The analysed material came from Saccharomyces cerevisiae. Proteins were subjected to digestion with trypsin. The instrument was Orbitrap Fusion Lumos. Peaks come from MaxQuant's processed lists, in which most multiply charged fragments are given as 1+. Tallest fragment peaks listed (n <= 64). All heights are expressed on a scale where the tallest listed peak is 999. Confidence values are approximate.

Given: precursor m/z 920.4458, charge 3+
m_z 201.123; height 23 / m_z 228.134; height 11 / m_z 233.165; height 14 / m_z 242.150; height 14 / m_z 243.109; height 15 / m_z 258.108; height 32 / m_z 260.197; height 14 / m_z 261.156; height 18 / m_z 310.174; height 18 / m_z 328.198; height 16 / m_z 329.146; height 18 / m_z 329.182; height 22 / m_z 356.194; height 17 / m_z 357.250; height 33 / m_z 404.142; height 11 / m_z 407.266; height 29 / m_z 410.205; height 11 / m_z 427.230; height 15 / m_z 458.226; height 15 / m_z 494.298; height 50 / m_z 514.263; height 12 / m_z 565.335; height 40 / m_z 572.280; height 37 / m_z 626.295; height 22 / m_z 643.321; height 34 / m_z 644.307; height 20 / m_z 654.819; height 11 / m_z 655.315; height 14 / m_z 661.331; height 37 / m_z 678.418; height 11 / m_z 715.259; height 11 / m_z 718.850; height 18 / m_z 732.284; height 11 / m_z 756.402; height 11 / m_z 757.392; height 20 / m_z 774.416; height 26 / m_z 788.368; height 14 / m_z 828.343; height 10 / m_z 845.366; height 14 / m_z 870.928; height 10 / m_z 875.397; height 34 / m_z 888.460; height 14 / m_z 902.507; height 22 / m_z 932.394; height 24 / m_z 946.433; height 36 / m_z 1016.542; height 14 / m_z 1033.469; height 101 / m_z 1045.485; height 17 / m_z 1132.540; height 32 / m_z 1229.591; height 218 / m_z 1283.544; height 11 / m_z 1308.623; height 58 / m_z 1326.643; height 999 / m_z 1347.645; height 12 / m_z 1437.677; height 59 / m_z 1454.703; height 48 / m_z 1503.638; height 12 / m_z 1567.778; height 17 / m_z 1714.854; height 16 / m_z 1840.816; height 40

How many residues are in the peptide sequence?
Length: 26 residues.

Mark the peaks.
* 788.368 = y7
* 875.397 = y8 +S
* 946.433 = y9 +A
* 1033.469 = y10 +S
* 1132.540 = y11 +V
* 1229.591 = y12 +P
* 1326.643 = y13 +P
* 1454.703 = y14 +Q
* 1567.778 = y15 +L
* 1714.854 = y16 +F
* 201.123 = b2 +TV
* 329.182 = b3 +Q
* 458.226 = b4 +E
* 932.394 = b9
* 1045.485 = b10 +L
* 1308.623 = y13-H2O
* 654.819 = y13-H2O(2+)
* 655.315 = y13-NH3(2+)
* 1437.677 = y14-NH3
* 718.850 = y14-H2O(2+)
* 228.134 = VQ internal
* 242.150 = LQ internal
* 258.108 = QE internal
* 329.146 = QEA internal
* 404.142 = SSND internal

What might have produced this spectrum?
TVQEASSNDLFLQPPVSASNTSHSSR - very strong

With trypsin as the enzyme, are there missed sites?
None.

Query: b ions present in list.
b2, b3, b4, b9 and b10.